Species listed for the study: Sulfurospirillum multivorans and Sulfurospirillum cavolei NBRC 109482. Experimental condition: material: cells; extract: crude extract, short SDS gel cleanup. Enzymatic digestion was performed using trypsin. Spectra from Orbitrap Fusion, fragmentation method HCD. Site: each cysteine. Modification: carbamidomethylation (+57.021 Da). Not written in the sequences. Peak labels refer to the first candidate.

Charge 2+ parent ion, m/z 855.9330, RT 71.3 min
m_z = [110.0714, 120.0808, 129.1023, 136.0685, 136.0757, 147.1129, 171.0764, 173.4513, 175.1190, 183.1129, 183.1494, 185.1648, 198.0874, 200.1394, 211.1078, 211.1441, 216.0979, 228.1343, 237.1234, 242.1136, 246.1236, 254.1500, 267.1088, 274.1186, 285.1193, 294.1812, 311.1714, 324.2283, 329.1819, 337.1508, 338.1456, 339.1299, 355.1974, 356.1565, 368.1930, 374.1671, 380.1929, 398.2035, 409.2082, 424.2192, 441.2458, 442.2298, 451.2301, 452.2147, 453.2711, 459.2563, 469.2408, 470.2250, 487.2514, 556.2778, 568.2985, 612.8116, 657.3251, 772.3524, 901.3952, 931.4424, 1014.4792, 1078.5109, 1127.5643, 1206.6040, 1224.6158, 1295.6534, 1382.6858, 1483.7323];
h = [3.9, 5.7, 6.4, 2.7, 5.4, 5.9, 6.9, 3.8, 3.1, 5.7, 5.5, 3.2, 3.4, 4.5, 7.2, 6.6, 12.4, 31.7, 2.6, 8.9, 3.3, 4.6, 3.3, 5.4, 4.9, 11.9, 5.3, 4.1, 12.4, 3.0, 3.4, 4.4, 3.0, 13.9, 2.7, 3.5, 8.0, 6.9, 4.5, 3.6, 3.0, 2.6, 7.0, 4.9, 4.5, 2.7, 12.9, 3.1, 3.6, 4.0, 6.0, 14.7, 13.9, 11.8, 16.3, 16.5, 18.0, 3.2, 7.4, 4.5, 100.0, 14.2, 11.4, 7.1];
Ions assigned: 147.11 y_1+ +K; 294.18 y_2+ +F; 409.21 y_3+ +D; 556.28 y_4+ +F; 657.33 y_5+ +T; 772.35 y_6+ +D; 901.40 y_7+ +E; 1014.48 y_8+ +L; 1127.56 y_9+ +L; 1224.62 y_10+ +P; 612.81 y_10++; 1295.65 y_11+ +A; 1382.69 y_12+ +S; 1483.73 y_13+ +T; 228.13 b_2+ +LN; 329.18 b_3+ +T; 487.25 b_5+ +SA; 129.10 y_1-H2O+; 1206.60 y_10-H2O+; 211.11 b_2-NH3+; 311.17 b_3-H2O+; 398.20 b_4-H2O+; 469.24 b_5-H2O+; 470.23 b_5-NH3+; 200.14 a_2+; 459.26 a_5+; 183.15 internal PL-CO; 198.09 internal NT-H2O; 211.14 internal PL; 216.10 internal NT; 324.23 internal PLL; 374.17 internal NTSA; 453.27 internal PLLE; 568.30 internal PLLED; 120.08 imm. F
Suggested sequence: LNTSAPLLEDTFDFK
Estimated probability: 0.99
Modifications: none; Elemental formula: C78H119N17O26; Explained intensity: 73%; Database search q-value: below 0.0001; From protein: Uncharacterized protein (SMUL_0768, A0AA86ALZ1); Protein positions: 194-208; Precursor neutral mass: 1709.851 Da; Residues the ladder does not order: L1-N2